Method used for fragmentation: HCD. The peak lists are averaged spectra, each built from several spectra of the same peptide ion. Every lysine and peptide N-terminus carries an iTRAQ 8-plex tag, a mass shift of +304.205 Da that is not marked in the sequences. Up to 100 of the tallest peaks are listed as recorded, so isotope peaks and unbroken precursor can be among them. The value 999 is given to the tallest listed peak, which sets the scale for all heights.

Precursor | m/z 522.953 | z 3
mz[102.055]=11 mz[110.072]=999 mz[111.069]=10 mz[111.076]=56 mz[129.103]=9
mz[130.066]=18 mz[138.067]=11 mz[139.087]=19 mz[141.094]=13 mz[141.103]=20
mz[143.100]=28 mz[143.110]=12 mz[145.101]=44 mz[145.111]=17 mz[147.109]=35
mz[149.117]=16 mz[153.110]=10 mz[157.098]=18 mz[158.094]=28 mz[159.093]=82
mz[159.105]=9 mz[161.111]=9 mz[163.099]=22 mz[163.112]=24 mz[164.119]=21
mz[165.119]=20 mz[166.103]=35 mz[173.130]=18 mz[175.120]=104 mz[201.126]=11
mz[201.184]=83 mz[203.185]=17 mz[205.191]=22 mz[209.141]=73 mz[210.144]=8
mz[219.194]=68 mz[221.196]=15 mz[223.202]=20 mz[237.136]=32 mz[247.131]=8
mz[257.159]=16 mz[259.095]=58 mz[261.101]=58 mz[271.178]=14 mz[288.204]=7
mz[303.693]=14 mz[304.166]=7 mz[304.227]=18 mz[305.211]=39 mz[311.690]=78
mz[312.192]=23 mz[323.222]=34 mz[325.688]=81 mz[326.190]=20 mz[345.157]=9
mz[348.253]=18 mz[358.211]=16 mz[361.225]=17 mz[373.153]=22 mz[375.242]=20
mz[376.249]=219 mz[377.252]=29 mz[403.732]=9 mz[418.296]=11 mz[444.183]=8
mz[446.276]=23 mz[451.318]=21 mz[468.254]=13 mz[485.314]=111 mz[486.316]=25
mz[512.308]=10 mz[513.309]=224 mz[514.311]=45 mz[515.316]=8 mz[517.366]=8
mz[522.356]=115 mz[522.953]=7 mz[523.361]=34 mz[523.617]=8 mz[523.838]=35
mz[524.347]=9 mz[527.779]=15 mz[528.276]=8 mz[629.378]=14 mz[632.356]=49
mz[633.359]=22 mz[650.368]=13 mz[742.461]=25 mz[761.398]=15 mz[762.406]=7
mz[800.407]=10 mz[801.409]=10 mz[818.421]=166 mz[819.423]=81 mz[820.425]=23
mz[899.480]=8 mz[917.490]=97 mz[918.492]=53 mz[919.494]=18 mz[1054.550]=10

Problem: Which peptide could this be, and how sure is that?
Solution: {"AHHVGEWASLR": "firm, 99%"}

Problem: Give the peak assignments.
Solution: 110.07 (H immonium); 513.31 (b2); 376.25 (b1); 818.42 (y7); 485.31 (a2); 175.12 (y1); 917.49 (y8); 159.09 (W immonium); 325.69 (b3^2); 819.42 (y7 isotope); 209.14 (internal HV-CO); 111.08 (H immonium isotope); 918.49 (y8 isotope); 632.36 (y5); 514.31 (b2 isotope); 305.21 (tag ion); 237.14 (internal HV); 377.25 (b1 isotope); 158.09 (y1-NH3); 486.32 (a2 isotope); 820.43 (y7 2nd isotope); 446.28 (y4); 633.36 (y5 isotope); 373.15 (internal GEW); 375.24 (y3); 326.19 (b3^2 isotope); 919.49 (y8 2nd isotope); 348.25 (a1); 157.10 (internal VG); 173.13 (internal SL-CO); 358.21 (y3-NH3); 257.16 (b2^2); 527.78 (y9^2); 761.40 (y6); 271.18 (y2-NH3); 468.25 (b6^2); 650.37 (b3); 201.13 (internal SL); 102.06 (E immonium); 1054.55 (y9); 801.41 (y7-H2O isotope); 800.41 (y7-H2O); 403.73 (b5^2); 345.16 (internal WAS); 129.10 (internal VG-CO); 444.18 (internal GEWA); 515.32 (b2 2nd isotope); 528.28 (y9^2 isotope); 899.48 (y8-H2O); 210.14 (internal HV-CO isotope); 522.95 (p^3); 762.41 (y6 isotope); 288.20 (y2)

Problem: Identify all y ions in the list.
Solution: y1, y2, y3, y4, y5, y6, y7, y8 and y9.

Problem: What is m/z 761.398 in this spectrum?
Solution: Ion: y6. m/z: 761.398. Corresponds to the last 6 residues (EWASLR), charge 1+.